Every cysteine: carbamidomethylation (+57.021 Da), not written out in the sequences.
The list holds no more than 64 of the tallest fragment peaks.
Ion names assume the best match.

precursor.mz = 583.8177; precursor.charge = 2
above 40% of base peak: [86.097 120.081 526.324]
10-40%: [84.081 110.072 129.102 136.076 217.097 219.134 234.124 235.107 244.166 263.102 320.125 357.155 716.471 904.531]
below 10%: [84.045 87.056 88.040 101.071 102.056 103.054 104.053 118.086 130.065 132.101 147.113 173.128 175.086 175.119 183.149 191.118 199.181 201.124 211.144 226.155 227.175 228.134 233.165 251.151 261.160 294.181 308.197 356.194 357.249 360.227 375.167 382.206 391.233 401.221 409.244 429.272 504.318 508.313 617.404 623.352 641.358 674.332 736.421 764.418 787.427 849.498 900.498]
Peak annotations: 84.081 -> K-NH3 immonium, 86.097 -> L/I immonium, 88.040 -> D immonium, 104.053 -> M immonium, 120.081 -> F immonium, 129.102 -> y1-H2O, 147.113 -> y1, 183.149 -> internal LP-CO, 211.144 -> internal LP, 226.155 -> y2-H2O, 233.165 -> internal LF-CO, 235.107 -> a2, 244.166 -> y2, 261.160 -> internal LF, 263.102 -> b2, 320.125 -> b3, 357.249 -> y3, 360.227 -> internal VLF, 401.221 -> internal GMVL, 504.318 -> y4, 617.404 -> y5, 716.471 -> y6, 904.531 -> y8
Rank 1: FDGMVLFLPK
Chance of being right: 99%
Elemental formula: C57H87N11O13S
Cleavages seen: 8 of 9
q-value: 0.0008
Precursor neutral mass: 1165.621 Da

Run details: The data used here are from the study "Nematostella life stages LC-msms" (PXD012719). The sample was sourced from Nematostella vectensis. Cleavage enzyme: trypsin. These spectra were measured on Q Exactive. Note that fragments of known charge are reported as if singly charged.